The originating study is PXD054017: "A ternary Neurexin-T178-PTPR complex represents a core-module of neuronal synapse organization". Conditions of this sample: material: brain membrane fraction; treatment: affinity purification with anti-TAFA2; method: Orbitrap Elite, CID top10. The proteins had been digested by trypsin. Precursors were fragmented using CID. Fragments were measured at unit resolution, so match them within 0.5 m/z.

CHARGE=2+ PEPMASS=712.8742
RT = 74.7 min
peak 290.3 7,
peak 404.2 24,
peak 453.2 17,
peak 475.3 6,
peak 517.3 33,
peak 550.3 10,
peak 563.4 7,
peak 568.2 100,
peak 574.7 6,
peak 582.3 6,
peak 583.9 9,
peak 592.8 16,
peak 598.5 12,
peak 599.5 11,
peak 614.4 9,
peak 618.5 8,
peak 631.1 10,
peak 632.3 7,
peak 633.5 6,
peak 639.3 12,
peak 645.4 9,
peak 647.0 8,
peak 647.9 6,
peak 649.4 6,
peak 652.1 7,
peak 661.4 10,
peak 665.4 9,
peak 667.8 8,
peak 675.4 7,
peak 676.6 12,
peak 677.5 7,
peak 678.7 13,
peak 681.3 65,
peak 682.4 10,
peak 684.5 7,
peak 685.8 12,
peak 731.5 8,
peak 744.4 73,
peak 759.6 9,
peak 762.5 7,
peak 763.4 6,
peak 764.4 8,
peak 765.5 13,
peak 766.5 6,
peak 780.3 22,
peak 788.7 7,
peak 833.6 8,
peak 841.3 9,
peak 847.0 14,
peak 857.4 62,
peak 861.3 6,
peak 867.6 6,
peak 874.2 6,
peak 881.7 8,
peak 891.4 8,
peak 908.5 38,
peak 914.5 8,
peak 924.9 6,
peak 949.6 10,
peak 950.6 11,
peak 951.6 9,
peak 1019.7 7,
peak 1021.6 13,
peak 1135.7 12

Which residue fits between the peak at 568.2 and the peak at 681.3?
Peak-to-peak difference 113.1; matches leucine or isoleucine (L/I), residue mass 113.1.

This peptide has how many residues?
The peptide has 11 residues.

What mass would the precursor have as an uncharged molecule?
1423.734 Da, obtained as 2 × (m/z − 1.00728).

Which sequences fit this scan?
[+27.9949]-VLYLQVLDYDR (prob. 90%)

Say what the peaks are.
y4 568.2, b6 744.4, y5 681.3, b7 857.4, y7 908.5, b4 517.3, b3 404.2, y6 780.3, y3 453.2, y9^2 592.8, y8 1021.6, b9 1135.7, y5 13C 682.4, y4-18 550.3, b5 645.4, y9-18^2 583.9, y7-17 891.4, y6-18 762.5, y2 290.3, y10^2 649.4